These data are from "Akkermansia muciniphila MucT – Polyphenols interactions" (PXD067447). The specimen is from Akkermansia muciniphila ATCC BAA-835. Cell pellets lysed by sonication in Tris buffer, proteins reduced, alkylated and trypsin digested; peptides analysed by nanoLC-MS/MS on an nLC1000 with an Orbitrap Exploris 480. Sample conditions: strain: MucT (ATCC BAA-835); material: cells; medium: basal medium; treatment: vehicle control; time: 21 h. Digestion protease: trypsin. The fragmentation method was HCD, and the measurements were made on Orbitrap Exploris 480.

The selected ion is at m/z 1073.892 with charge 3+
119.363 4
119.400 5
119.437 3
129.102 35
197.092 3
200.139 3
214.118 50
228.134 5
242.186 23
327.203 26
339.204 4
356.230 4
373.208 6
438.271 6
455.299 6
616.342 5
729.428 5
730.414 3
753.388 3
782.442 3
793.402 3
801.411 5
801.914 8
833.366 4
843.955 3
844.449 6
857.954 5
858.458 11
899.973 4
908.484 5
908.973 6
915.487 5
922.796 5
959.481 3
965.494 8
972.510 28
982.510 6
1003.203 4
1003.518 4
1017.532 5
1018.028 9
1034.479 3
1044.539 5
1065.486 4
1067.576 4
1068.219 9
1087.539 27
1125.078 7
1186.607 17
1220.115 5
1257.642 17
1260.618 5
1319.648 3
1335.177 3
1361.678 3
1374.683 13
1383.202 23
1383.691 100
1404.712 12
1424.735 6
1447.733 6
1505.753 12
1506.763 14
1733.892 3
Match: VNLKPTEFDKDSINITFAVDGGELSRPEK (99%)
Elemental formula: C142H227N37O48
From protein: Peptidase M16 domain protein (Amuc_0576, B2UPD6)
Organism: Akkermansia muciniphila
Measured neutral mass: 3218.654 Da
Identified fragments:
119.363 4 unassigned
119.400 5 unassigned
119.437 3 unassigned
129.102 35 y1-H2O+
197.092 3 b2-NH3+
200.139 3 internal-NL-CO
214.118 50 b2+
228.134 5 internal-NL
242.186 23 internal-LK
327.203 26 b3+
339.204 4 unassigned
356.230 4 internal-NLK
373.208 6 y3+
438.271 6 b4-NH3+
455.299 6 b4+
616.342 5 y5+
729.428 5 y6+
730.414 3 unassigned
753.388 3 y14++
782.442 3 b7+
793.402 3 unassigned
801.411 5 b14++
801.914 8 b14++ isotope
833.366 4 unassigned
843.955 3 unassigned
844.449 6 unassigned
857.954 5 b15++
858.458 11 unassigned
899.973 4 b16-NH3++
908.484 5 b16++
908.973 6 unassigned
915.487 5 y8+
922.796 5 unassigned
959.481 3 unassigned
965.494 8 unassigned
972.510 28 y9+
982.510 6 unassigned
1003.203 4 unassigned
1003.518 4 unassigned
1017.532 5 b18++
1018.028 9 b18++ isotope
1034.479 3 unassigned
1044.539 5 b9+
1065.486 4 unassigned
1067.576 4 unassigned
1068.219 9 precursor-NH3+++
1087.539 27 y10+
1125.078 7 unassigned
1186.607 17 y11+
1220.115 5 unassigned
1257.642 17 y12+
1260.618 5 unassigned
1319.648 3 unassigned
1335.177 3 unassigned
1361.678 3 unassigned
1374.683 13 b12+
1383.202 23 unassigned
1383.691 100 unassigned
1404.712 12 y13+
1424.735 6 unassigned
1447.733 6 unassigned
1505.753 12 y14+
1506.763 14 y14+ isotope
1733.892 3 unassigned